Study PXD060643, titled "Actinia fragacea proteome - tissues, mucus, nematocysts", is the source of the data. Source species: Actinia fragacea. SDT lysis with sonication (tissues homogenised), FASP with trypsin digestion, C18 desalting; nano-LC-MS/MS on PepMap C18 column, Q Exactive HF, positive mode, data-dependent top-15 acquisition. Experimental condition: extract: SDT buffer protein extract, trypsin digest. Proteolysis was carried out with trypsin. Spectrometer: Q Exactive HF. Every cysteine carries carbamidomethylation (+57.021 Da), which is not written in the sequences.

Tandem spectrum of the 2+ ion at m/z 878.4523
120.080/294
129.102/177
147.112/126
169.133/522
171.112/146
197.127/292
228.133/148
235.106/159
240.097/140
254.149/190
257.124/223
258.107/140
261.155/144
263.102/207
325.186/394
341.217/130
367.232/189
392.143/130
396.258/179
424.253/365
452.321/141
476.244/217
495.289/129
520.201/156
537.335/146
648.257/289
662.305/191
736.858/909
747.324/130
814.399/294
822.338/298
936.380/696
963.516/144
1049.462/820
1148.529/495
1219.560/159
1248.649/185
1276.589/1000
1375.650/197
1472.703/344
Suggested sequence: LGLPVGAVINCADNTGGK, 99%
PTMs: only the fixed ones | Error: -4.8 ppm | Explained intensity: 74% | Bond coverage: 13 of 17 | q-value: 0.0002 | Neutral mass: 1754.890 Da | Termini: one end was not made by the enzyme | Residues the ladder does not order: L1-G2, A12-D13, N14-T15
Peak identities: y1-H2O (129.102) | y1 (147.112) | int(PV-CO) (169.133) | b2 (171.112) | int(PV) (197.127) | int(IN) (228.133) | int(PVG) (254.149) | y3 (261.155) | int(PVGA) (325.186) | int(GAVI) (341.217) | int(GLPV) (367.232) | int(PVGAV) (424.253) | y5 (476.244) | b6 (537.335) | y7 (662.305) | y15(2+) (736.858) | y8 (822.338) | y9 (936.380) | y10 (1049.462) | y11 (1148.529) | y12 (1219.560) | y13 (1276.589) | y14 (1375.650) | y15 (1472.703)